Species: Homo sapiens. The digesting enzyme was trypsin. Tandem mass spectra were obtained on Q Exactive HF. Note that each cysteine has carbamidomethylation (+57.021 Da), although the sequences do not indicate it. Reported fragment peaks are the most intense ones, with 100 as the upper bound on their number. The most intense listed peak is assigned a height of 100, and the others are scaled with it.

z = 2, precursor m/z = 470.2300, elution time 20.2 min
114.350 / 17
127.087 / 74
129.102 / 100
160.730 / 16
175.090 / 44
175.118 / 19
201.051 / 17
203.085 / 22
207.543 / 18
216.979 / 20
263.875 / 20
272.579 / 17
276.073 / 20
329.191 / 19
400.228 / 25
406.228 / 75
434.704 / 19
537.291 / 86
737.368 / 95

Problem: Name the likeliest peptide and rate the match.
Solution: AMAEHAGPR - very likely

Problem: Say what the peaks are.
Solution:
175.090,a2
175.118,y1
203.085,b2
329.191,y3
400.228,y4
434.704,y8^2
537.291,y5
737.368,y7